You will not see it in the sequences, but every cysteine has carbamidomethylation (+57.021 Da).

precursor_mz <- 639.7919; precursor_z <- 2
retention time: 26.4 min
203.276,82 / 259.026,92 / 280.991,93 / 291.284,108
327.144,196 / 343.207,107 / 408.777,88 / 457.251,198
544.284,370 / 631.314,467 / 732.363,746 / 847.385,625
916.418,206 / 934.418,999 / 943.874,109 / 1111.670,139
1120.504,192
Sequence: GTWSDTSSGGPAR
Conf.: 99%
Modifications: none | Elemental formula: C52H79N17O21 | Theoretical neutral mass: 1277.5636 Da | Share of listed intensity explained: 85% | Bond coverage: 8 of 12 | Source protein: Protein transport protein Sec61 subunit alpha isoform 1 (SEC61A1, P61619) | Position in protein: 322-334 | Neutral mass: 1277.569 Da | Residues whose order the peaks leave open: G1-T2, P11-R13
Matched peaks: 934.418 -> y10, 732.363 -> y8, 847.385 -> y9, 631.314 -> y7, 544.284 -> y6, 916.418 -> y10-H2O, 457.251 -> y5, 327.144 -> b3-H2O, 1120.504 -> y11, 343.207 -> y3

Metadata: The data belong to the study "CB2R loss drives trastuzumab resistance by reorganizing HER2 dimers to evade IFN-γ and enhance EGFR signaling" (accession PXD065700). Sample source (organism): Homo sapiens. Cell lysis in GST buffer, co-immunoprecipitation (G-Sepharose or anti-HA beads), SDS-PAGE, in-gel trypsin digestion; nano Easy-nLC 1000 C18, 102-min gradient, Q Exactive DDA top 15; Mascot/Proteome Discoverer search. Recorded for this sample: strain: HEK293T; material: cells; genotype: HA-CB2R overexpression. The proteins underwent trypsin digestion. MS2 spectra: HCD, acquired on Q Exactive.